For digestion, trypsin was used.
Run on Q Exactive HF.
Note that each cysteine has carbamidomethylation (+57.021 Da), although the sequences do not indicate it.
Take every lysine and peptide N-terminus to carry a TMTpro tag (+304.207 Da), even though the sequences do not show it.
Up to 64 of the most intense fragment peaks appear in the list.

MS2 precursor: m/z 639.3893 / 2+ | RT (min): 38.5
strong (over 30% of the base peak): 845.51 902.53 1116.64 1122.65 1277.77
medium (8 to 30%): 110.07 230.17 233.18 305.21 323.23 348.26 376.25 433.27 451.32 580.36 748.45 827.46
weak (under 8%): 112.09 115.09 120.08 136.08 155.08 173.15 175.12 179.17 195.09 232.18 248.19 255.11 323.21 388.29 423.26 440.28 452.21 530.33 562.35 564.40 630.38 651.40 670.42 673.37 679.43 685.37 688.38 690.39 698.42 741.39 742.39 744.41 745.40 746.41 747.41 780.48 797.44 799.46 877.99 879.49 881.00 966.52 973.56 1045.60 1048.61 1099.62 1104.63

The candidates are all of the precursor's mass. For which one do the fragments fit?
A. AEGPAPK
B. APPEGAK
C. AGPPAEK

It's C: AGPPAEK.

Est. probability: 0.99
Peak labels: {"cleaved tag": 305.21, "a1": 348.26, "b1": 376.25, "y5++": 423.26, "b2": 433.27, "y1": 451.32, "b3": 530.33, "y2-H2O": 562.35, "y2": 580.36, "precursor-H2O++": 630.38, "y3": 651.40, "a5": 670.42, "b5": 698.42, "y4": 748.45, "a6": 799.46, "b6": 827.46, "y5": 845.51, "y6": 902.53, "precursor": 1277.77}